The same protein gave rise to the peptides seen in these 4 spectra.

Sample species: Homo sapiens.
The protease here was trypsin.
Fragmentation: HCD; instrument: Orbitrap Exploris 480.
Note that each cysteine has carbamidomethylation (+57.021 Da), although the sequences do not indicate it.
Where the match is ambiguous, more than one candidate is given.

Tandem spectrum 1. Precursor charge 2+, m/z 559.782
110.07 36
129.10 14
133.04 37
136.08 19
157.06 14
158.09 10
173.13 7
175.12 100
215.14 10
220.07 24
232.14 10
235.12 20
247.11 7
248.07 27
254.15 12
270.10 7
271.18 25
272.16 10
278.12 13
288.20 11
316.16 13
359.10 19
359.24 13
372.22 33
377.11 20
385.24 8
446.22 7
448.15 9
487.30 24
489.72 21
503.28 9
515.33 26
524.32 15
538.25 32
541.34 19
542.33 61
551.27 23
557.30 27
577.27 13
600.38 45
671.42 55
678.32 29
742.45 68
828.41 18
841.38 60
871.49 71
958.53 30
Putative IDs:
1. CSEAALQAIR (0.99)
Fragment annotation: 175.12 [y1] | 288.20 [y2] | 359.24 [y3] | 487.30 [y4] | 600.38 [y5] | 671.42 [y6] | 742.45 [y7] | 871.49 [y8] | 958.53 [y9] | 248.07 [b2] | 377.11 [b3] | 448.15 [b4] | 158.09 [y1-NH3] | 271.18 [y2-NH3] | 359.10 [b3-H2O] | 133.04 [a1] | 220.07 [a2] | 551.27 [precursor-NH3++]

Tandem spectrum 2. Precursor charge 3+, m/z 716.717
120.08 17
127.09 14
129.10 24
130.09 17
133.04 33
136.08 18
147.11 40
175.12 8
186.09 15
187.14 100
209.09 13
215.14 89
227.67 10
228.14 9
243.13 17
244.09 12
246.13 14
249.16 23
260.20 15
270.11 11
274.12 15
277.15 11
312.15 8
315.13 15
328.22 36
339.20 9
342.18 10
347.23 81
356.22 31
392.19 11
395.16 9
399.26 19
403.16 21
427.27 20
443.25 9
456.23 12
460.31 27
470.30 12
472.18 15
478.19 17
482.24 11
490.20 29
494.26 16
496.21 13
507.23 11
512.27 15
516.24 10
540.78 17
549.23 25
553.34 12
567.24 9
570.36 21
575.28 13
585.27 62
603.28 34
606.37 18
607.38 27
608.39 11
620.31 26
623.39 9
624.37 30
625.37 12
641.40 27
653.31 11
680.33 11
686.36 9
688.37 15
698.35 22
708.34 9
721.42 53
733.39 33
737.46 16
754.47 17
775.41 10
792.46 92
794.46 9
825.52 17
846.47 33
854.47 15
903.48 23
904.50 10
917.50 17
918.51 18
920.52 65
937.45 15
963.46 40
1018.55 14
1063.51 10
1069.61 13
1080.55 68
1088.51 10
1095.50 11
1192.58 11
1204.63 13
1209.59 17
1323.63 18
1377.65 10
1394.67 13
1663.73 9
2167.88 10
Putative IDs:
1. TLLAK[+43.0058]AIANECQANFISIK (0.90)
Fragment annotation: 147.11 [y1] | 260.20 [y2] | 347.23 [y3] | 460.31 [y4] | 607.38 [y5] | 721.42 [y6] | 792.46 [y7] | 920.52 [y8] | 1080.55 [y9] | 540.78 [y9++] | 1209.59 [y10] | 1323.63 [y11] | 1394.67 [y12] | 215.14 [b2] | 328.22 [b3] | 399.26 [b4] | 570.36 [b5] | 641.40 [b6] | 754.47 [b7] | 825.52 [b8] | 129.10 [y1-H2O] | 130.09 [y1-NH3] | 903.48 [y8-NH3] | 1063.51 [y9-NH3] | 653.31 [y11-H2O++] | 1377.65 [y12-NH3] | 553.34 [b5-NH3] | 623.39 [b6-H2O] | 624.37 [b6-NH3] | 737.46 [b7-NH3] | 187.14 [a2] | 186.09 [AN internal] | 244.09 [NE internal] | 315.13 [ANE internal] | 427.27 [LAK[+43.0058]A internal] | 120.08 [immonium F] | 133.04 [immonium C(cam)]

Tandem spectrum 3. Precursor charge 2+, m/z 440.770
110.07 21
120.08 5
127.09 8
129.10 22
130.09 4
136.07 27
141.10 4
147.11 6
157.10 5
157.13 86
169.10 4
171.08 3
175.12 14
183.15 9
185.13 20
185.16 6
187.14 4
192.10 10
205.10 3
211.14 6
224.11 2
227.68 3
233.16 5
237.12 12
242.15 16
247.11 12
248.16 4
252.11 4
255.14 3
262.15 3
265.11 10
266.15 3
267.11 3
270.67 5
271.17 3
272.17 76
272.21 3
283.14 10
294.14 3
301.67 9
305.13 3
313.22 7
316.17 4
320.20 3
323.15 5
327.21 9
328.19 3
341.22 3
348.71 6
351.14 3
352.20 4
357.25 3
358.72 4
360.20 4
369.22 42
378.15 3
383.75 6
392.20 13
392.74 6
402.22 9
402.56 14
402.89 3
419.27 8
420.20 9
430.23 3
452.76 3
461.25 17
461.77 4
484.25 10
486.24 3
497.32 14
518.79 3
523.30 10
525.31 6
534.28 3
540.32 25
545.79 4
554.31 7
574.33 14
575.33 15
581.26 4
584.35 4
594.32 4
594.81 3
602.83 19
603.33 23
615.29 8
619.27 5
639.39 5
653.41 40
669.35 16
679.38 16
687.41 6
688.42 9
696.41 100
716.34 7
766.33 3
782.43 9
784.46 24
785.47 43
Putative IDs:
1. AIGVK[+43.0058]PPR (0.90)
Fragment annotation: 175.12 [y1] | 272.17 [y2] | 369.22 [y3] | 540.32 [y4] | 270.67 [y4++] | 639.39 [y5] | 320.20 [y5++] | 696.41 [y6] | 348.71 [y6++] | 185.13 [b2] | 242.15 [b3] | 341.22 [b4] | 255.14 [y2-NH3] | 352.20 [y3-NH3] | 523.30 [y4-NH3] | 262.15 [y4-NH3++] | 679.38 [y6-NH3] | 688.42 [b7-H2O] | 157.13 [a2] | 313.22 [a4] | 328.19 [GVK[+43.0058] internal]

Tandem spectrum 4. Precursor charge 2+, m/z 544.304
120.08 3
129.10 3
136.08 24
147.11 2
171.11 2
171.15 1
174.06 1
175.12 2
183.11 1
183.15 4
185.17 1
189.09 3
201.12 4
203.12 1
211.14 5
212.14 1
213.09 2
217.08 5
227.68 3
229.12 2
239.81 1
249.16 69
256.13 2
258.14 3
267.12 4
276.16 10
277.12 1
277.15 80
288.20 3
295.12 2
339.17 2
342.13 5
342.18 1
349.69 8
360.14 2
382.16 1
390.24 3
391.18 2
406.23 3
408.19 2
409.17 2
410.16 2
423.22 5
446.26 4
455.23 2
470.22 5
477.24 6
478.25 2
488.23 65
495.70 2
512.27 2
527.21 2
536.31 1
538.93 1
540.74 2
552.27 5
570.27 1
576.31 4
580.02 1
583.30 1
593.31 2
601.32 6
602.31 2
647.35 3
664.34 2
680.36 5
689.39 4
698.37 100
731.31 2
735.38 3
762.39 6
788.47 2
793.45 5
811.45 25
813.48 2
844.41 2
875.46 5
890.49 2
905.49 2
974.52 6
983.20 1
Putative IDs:
1. IYIPLPDEK (0.99)
Fragment annotation: 147.11 [y1] | 276.16 [y2] | 391.18 [y3] | 488.23 [y4] | 601.32 [y5] | 698.37 [y6] | 349.69 [y6++] | 811.45 [y7] | 406.23 [y7++] | 974.52 [y8] | 277.15 [b2] | 390.24 [b3] | 129.10 [y1-H2O] | 258.14 [y2-H2O] | 470.22 [y4-H2O] | 583.30 [y5-H2O] | 680.36 [y6-H2O] | 793.45 [y7-H2O] | 249.16 [a2] | 183.15 [IP-CO internal] | 211.14 [IP internal] | 213.09 [PD internal] | 423.22 [PLPD internal] | 552.27 [PLPDE internal] | 136.08 [immonium Y]

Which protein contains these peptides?
Transitional endoplasmic reticulum ATPase (VCP, P55072).

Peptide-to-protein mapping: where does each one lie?
AIGVKPPR (232-239), CSEAALQAIR (415-424), TLLAKAIANECQANFISIK (525-543), IYIPLPDEK (643-651).

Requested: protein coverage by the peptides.
46 of 806 residues covered (6%).